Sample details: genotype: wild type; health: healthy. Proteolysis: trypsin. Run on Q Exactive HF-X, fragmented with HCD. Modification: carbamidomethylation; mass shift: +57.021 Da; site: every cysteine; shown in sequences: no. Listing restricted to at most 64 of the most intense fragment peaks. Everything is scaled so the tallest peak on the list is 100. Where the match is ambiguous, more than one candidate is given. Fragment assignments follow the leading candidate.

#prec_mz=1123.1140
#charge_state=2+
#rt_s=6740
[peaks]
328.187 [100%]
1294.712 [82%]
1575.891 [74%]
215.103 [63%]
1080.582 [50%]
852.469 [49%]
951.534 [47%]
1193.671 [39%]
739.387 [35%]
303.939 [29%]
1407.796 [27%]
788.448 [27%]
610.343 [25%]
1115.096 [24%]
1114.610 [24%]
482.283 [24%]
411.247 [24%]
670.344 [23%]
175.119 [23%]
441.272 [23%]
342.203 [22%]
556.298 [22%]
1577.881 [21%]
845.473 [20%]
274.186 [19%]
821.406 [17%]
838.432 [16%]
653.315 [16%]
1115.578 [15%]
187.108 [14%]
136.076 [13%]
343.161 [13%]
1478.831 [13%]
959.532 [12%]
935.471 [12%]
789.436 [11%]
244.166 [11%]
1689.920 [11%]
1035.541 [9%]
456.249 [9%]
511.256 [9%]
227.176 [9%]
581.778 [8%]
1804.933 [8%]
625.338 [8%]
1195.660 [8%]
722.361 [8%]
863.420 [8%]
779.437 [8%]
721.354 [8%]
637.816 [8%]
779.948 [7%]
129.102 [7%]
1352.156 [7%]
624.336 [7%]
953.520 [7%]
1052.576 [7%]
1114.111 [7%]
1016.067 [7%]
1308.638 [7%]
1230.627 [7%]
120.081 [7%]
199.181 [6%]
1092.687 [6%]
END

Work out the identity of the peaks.
175.119: y1, 187.108: a2, 199.181: internal IL-28, 215.103: b2, 227.176: internal IL, 274.186: y2, 328.187: b3, 342.203: internal ILD, 343.161: internal LDN, 411.247: y3, 441.272: b4, 456.249: internal ILDN, 482.283: y4, 556.298: b5, 610.343: y5, 653.315: b6-17, 670.344: b6, 722.361: y6-17, 739.387: y6, 779.437: y14-18^2, 788.448: y14^2, 821.406: b8-17, 838.432: b8, 845.473: y15^2, 852.469: y7, 951.534: y8, 959.532: y17^2, 1016.067: y18^2, 1035.541: b10-17, 1080.582: y9, 1114.111: parent-18^2, 1114.610: parent-17^2, 1193.671: y10, 1407.796: y12, 1478.831: y13, 1575.891: y14, 1689.920: y15

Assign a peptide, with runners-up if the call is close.
DVILDNPALTLEVLEQAHVR
Confidence: 0.99

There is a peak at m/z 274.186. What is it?
m/z 274.186, ion y2, the last 2 residues (VR), charge 1+.